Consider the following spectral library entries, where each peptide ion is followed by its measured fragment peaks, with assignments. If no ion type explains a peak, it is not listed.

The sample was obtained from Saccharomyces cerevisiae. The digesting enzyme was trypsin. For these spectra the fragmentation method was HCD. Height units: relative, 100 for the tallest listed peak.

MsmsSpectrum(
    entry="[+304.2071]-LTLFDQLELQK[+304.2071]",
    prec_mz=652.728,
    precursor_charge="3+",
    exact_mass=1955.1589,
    peaks=[
    (120.081,51,"immonium F"),
    (197.128,10,"TL-H2O internal"),
    (215.139,11,"TL internal"),
    (225.123,7,"LE-H2O internal"),
    (242.150,5,"QL internal"),
    (243.134,13,"LE internal"),
    (244.093,21,"DQ internal"),
    (263.103,30,"FD internal"),
    (281.680,6,"y(2)-NH3 2+"),
    (305.214,18,"whole tag"),
    (376.187,5,"LFD internal"),
    (391.161,9,"FDQ internal"),
    (418.299,26,"b(1)"),
    (451.321,95,"y(1)"),
    (501.337,6,"b(2)-H2O"),
    (519.347,32,"b(2)"),
    (561.369,7,"y(2)-H2O"),
    (562.352,24,"y(2)-NH3"),
    (579.379,52,"y(2)"),
    (614.419,8,"b(3)-H2O"),
    (632.431,100,"b(3)"),
    (692.463,37,"y(3)"),
    (779.499,45,"b(4)"),
    (803.493,5,"y(4)-H2O"),
    (821.506,20,"y(4)"),
    (894.525,68,"b(5)"),
    (994.587,10,"a(6)"),
    (1022.583,60,"b(6)"),
    (1264.712,8,"b(8)")
]
)
P(correct): 99%

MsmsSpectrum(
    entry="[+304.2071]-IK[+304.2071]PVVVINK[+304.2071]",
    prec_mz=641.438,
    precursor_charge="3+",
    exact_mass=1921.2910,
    peaks=[
    (305.215,36,"whole tag"),
    (390.304,13,"a(1)"),
    (418.299,36,"b(1)"),
    (425.805,40,"b(2) 2+"),
    (451.321,79,"y(1)"),
    (523.866,70,"b(4) 2+"),
    (565.364,84,"y(2)"),
    (573.400,100,"b(5) 2+"),
    (622.934,95,"b(6) 2+"),
    (678.448,54,"y(3)"),
    (679.477,23,"b(7) 2+"),
    (736.497,12,"b(8) 2+"),
    (753.009,29,"y(8) 2+"),
    (777.517,53,"y(4)"),
    (850.602,21,"b(2)"),
    (876.585,29,"y(5)"),
    (975.654,8,"y(6)"),
    (1046.719,8,"b(4)"),
    (1072.706,64,"y(7)"),
    (1145.790,15,"b(5)"),
    (1244.862,18,"b(6)"),
    (1357.948,16,"b(7)"),
    (1471.993,10,"b(8)")
]
)
P(correct): 99%

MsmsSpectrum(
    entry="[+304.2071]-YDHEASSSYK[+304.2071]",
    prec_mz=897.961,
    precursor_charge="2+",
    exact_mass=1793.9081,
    peaks=[
    (305.214,9,"whole tag"),
    (440.282,17,"a(1)"),
    (451.320,38,"y(1)"),
    (468.279,18,"b(1)"),
    (583.306,100,"b(2)"),
    (614.385,15,"y(2)"),
    (692.369,13,"a(3)"),
    (701.415,21,"y(3)"),
    (720.365,21,"b(3)"),
    (788.448,20,"y(4)"),
    (821.412,17,"a(4)"),
    (849.406,53,"b(4)"),
    (875.477,29,"y(5)"),
    (888.956,27,"parent-H2O 2+"),
    (920.443,25,"b(5)"),
    (946.515,40,"y(6)"),
    (989.463,12,"b(6)-H2O"),
    (1007.474,29,"b(6)"),
    (1075.559,24,"y(7)"),
    (1094.500,10,"b(7)"),
    (1212.616,70,"y(8)"),
    (1327.645,17,"y(9)"),
    (1344.604,23,"b(9)")
]
)
P(correct): 99%

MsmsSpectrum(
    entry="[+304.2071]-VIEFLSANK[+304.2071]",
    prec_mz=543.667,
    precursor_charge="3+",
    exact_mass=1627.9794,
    peaks=[
    (120.080,52,"immonium F"),
    (159.076,5,"SA internal"),
    (186.087,3,"AN internal"),
    (305.214,12,"whole tag"),
    (376.287,4,"a(1)"),
    (404.282,23,"b(1)"),
    (451.319,46,"y(1)"),
    (517.367,25,"b(2)"),
    (548.335,4,"y(2)-NH3"),
    (565.362,36,"y(2)"),
    (619.373,4,"y(3)-NH3"),
    (636.398,16,"y(3)"),
    (646.409,100,"b(3)"),
    (723.431,32,"y(4)"),
    (765.482,15,"a(4)"),
    (793.476,68,"b(4)"),
    (906.557,6,"b(5)"),
    (975.582,5,"b(6)-H2O")
]
)
P(correct): 99%